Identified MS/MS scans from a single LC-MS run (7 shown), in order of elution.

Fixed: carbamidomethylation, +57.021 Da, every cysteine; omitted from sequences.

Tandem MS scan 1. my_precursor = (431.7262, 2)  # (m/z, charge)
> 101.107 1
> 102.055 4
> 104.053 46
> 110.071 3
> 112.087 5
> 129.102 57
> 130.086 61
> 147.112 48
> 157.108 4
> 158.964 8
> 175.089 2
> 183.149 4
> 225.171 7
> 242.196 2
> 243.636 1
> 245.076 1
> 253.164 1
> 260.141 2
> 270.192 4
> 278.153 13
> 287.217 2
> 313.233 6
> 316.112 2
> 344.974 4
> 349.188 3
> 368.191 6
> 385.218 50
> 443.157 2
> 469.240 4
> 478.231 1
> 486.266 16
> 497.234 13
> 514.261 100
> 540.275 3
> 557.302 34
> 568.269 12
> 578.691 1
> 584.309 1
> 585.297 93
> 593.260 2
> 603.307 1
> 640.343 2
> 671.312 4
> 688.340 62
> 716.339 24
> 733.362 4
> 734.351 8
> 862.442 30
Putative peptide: RIDEAMK
P(correct): 0.99
Other candidates: n/a
PTMs: none; Error: +0.0 ppm; Bond coverage: 5 of 6; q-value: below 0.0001; Measured neutral mass: 861.438 Da; Residues the ladder does not order: R1-I2
Peak identities: 147.112: y1+, 278.153: y2+, 349.188: y3+, 478.231: y4+, 593.260: y5+, 270.192: b2+, 385.218: b3+, 514.261: b4+, 585.297: b5+, 716.339: b6+, 129.102: y1-H2O+, 130.086: y1-NH3+, 260.141: y2-H2O+, 253.164: b2-NH3+, 368.191: b3-NH3+, 497.234: b4-NH3+, 568.269: b5-NH3+, 242.196: a2+, 486.266: a4+, 557.302: a5+, 688.340: a6+, 862.442: parent+, 245.076: int(DE), 316.112: int(DEA), 101.107: immonium K, 102.055: immonium E, 104.053: immonium M, 112.087: immonium R-NH3

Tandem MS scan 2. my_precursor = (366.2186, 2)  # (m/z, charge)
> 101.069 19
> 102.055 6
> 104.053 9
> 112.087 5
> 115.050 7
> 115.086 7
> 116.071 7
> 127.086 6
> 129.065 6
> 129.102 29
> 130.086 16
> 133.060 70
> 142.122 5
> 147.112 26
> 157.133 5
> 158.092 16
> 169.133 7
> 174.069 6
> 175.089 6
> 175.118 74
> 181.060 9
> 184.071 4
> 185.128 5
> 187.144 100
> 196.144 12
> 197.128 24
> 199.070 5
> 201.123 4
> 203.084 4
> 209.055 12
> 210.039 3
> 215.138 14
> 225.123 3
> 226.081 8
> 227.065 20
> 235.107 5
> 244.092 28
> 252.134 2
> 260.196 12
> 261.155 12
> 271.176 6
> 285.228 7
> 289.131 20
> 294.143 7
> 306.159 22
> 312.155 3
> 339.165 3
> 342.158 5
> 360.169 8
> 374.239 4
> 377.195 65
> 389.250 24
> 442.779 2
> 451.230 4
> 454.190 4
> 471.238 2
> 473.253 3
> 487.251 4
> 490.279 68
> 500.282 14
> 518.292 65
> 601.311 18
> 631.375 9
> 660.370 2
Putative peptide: IAATDLK
P(correct): 0.85
Other candidates: n/a
PTMs: none; Error: +0.2 ppm; Bond coverage: 3 of 6; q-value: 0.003; Measured neutral mass: 730.423 Da; Residues the ladder does not order: I1-A2, A3-D5
Peak identities: 147.112: y1+, 260.196: y2+, 185.128: b2+, 129.102: y1-H2O+, 130.086: y1-NH3+, 601.311: y6-NH3+, 157.133: a2+

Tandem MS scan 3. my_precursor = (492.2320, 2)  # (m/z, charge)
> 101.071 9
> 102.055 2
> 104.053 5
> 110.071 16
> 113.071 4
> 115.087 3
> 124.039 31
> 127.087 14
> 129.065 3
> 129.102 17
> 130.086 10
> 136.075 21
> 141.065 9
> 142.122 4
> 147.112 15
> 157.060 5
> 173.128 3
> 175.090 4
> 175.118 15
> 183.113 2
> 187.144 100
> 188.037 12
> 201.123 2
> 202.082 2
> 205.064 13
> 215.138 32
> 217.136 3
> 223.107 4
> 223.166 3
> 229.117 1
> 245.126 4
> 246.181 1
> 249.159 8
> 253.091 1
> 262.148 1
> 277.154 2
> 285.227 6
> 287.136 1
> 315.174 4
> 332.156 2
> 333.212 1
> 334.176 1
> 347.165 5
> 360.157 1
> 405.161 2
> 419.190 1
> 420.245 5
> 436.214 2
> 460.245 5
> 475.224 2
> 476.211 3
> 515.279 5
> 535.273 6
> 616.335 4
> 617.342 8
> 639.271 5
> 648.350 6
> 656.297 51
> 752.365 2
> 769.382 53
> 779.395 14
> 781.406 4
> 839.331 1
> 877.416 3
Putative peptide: GM(+15.99)MLDSSVK
P(correct): 0.90
Other candidates: n/a
PTMs: oxidation on M2; Error: +3.1 ppm; Bond coverage: 7 of 8; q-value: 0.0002; Measured neutral mass: 982.449 Da; Residues the ladder does not order: G1-M2
Peak identities: 147.112: y1+, 246.181: y2+, 333.212: y3+, 420.245: y4+, 535.273: y5+, 648.350: y6+, 779.395: y7+, 205.064: b2+, 129.102: y1-H2O+, 130.086: y1-NH3+, 141.065: b2-CH4SO+, 104.053: immonium M

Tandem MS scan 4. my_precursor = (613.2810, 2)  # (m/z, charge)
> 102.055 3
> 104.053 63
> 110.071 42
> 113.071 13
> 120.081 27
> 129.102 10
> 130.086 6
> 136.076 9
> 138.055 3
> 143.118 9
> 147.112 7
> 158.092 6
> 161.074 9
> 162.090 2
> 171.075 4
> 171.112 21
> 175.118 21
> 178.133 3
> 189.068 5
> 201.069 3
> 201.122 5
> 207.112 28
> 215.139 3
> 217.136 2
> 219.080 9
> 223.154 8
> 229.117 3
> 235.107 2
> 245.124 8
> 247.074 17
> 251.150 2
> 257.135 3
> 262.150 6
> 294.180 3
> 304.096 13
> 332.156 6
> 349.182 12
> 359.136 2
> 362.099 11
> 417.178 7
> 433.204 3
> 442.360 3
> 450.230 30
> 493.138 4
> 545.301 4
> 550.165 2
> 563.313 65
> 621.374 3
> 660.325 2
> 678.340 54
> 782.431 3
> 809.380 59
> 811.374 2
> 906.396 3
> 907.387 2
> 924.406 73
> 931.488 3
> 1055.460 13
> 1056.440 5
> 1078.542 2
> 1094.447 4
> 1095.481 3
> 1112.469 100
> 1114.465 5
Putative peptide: IGMDMDITSSR
P(correct): 0.99
Other candidates: n/a
PTMs: none; Error: -0.3 ppm; Bond coverage: 10 of 10; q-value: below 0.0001; Measured neutral mass: 1224.547 Da; Residues the ladder does not order: none
Peak identities: 175.118: y1+, 262.150: y2+, 349.182: y3+, 450.230: y4+, 563.313: y5+, 678.340: y6+, 809.380: y7+, 924.406: y8+, 1112.469: y10+, 171.112: b2+, 417.178: b4+, 158.092: y1-NH3+, 245.124: y2-NH3+, 332.156: y3-NH3+, 433.204: y4-NH3+, 545.301: y5-H2O+, 660.325: y6-H2O+, 906.396: y8-H2O+, 907.387: y8-NH3+, 1094.447: y10-H2O+, 143.118: a2+, 161.074: int(GM-CO), 189.068: int(GM), 201.122: int(DI-CO), 215.139: int(IT), 219.080: int(MD-CO), 229.117: int(DI), 247.074: int(MD), 304.096: int(GMD), 362.099: int(DMD), 493.138: int(MDMD), 104.053: immonium M

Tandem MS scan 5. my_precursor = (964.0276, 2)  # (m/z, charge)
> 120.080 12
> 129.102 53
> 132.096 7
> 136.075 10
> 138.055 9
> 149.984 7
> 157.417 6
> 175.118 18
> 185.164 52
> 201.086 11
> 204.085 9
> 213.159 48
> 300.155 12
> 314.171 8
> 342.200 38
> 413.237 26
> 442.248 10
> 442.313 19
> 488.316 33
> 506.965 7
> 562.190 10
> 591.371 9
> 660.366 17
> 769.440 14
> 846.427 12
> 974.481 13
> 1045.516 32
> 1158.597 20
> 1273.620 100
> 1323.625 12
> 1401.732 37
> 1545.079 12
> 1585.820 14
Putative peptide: LVEALKDIAQGEGDLTVR
P(correct): 0.99
Other candidates: n/a
PTMs: none; Error: -0.8 ppm; Bond coverage: 12 of 17; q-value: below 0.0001; Measured neutral mass: 1926.041 Da; Residues the ladder does not order: L1-V2, G11-E12, G13-D14, L15-V17
Peak identities: 175.118: y1+, 488.316: y4+, 660.366: y6+, 846.427: y8+, 974.481: y9+, 1045.516: y10+, 1158.597: y11+, 1273.620: y12+, 1401.732: y13+, 1585.820: y15+, 213.159: b2+, 342.200: b3+, 413.237: b4+, 769.440: b7+, 185.164: a2+, 201.086: int(EA), 300.155: int(VEA), 314.171: int(EAL)

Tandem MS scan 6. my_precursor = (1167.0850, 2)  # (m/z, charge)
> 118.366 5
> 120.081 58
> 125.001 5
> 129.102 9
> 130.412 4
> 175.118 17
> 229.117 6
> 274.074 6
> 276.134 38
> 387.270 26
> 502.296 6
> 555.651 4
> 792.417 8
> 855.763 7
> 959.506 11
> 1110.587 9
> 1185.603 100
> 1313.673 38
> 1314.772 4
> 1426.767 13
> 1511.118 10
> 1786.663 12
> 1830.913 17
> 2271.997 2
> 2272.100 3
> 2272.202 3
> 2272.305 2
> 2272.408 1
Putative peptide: AGFVESDSNLKPENTLEDVLR
P(correct): 0.90
Other candidates: n/a
PTMs: none; Error: +0.3 ppm; Bond coverage: 7 of 20; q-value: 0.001; Measured neutral mass: 2332.155 Da; Residues the ladder does not order: A1-F3, V4-N9, L10-K11, P12-E13, N14-E17, V19-L20
Peak identities: 175.118: y1+, 387.270: y3+, 502.296: y4+, 959.506: y8+, 1185.603: y10+, 1426.767: y12+, 276.134: b3+, 229.117: int(VE), 120.081: immonium F

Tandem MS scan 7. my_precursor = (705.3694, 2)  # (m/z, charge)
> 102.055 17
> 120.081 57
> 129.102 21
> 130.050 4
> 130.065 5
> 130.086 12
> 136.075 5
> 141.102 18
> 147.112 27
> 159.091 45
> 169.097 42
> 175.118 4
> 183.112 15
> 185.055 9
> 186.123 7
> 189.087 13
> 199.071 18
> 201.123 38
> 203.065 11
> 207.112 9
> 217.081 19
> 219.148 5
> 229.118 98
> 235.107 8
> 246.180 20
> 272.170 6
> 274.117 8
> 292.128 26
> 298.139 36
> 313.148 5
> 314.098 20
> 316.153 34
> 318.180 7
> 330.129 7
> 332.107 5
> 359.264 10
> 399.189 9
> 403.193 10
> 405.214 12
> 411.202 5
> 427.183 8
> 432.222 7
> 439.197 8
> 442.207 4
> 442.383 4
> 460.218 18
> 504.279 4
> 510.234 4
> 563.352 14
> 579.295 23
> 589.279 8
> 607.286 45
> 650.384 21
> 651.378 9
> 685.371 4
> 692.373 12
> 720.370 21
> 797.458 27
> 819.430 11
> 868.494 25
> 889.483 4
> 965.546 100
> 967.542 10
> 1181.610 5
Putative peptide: IDSEPAFSGFIVK
P(correct): 0.99
Other candidates: n/a
PTMs: none; Error: +0.3 ppm; Bond coverage: 10 of 12; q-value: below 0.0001; Measured neutral mass: 1408.724 Da; Residues the ladder does not order: I1-D2, G9-F10
Peak identities: 147.112: y1+, 246.180: y2+, 359.264: y3+, 563.352: y5+, 650.384: y6+, 797.458: y7+, 868.494: y8+, 965.546: y9+, 1181.610: y11+, 229.118: b2+, 316.153: b3+, 129.102: y1-H2O+, 130.086: y1-NH3+, 298.139: b3-H2O+, 427.183: b4-H2O+, 201.123: a2+, 141.102: int(PA-CO), 169.097: int(PA), 185.055: int(DS-H2O), 189.087: int(SE-CO), 199.071: int(SE-H2O), 203.065: int(DS), 207.112: int(FS-CO), 217.081: int(SE), 235.107: int(FS), 274.117: int(FSG-H2O), 292.128: int(FSG), 314.098: int(DSE-H2O), 318.180: int(GFI), 332.107: int(DSE), 405.214: int(SGFI), 439.197: int(FSGF), 460.218: int(PAFSG), 607.286: int(PAFSGF), 102.055: immonium E, 120.081: immonium F

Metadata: Experimental condition: material: cell pellet. Proteins were proteolysed with trypsin. Acquired on Q Exactive.